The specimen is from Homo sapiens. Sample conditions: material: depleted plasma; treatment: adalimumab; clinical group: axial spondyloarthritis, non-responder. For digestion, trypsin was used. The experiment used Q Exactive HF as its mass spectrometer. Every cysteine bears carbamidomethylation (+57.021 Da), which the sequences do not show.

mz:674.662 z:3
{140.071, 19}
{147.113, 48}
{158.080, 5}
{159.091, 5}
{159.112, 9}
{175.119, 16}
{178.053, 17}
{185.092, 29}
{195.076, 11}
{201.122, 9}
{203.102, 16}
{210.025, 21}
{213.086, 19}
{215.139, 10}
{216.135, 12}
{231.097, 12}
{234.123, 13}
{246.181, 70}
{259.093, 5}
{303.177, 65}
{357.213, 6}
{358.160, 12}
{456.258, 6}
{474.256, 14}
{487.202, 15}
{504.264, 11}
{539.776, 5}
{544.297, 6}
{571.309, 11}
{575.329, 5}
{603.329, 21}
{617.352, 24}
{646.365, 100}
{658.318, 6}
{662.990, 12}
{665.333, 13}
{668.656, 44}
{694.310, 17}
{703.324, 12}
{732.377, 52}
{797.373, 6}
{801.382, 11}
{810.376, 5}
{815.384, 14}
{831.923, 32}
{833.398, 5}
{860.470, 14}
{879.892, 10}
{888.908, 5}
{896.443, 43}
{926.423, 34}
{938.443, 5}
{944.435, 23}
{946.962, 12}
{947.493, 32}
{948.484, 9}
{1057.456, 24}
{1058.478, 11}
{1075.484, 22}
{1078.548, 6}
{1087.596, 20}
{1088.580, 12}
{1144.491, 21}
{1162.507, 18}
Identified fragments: {"y1": 147.11, "y2": 246.18, "y4": 504.26, "y5": 617.35, "y6": 732.38, "y7": 860.47, "y8": 947.49, "y8(2+)": 474.26, "y9": 1078.55, "y9(2+)": 539.78, "y14(2+)": 831.92, "y15(2+)": 896.44, "y16(2+)": 946.96, "b2": 231.10, "b7": 815.38, "b8": 944.44, "b9": 1075.48, "b10": 1162.51, "b12(2+)": 703.32, "b15(2+)": 888.91, "b16(2+)": 938.44, "y3-H2O": 357.21, "b2-H2O": 213.09, "b7-H2O": 797.37, "b8-H2O": 926.42, "b9-H2O": 1057.46, "b10-H2O": 1144.49, "b12-H2O(2+)": 694.31, "b15-H2O(2+)": 879.89, "a2": 203.10, "precursor-H2O(3+)": 668.66, "int. SK": 216.14, "int. Q[Deamidated]E": 259.09, "int. DLE": 358.16, "int. EGLR": 456.26, "int. DLEE": 487.20}
First choice: ETEGLRQ[Deamidated]EMSKDLEEVK (confidence 0.90)
PTMs: deamidation on Q7 | Matched intensity: 60% | Bonds covered: 12 of 16 | Protein's organism: Homo sapiens | Neutral mass: 2020.964 Da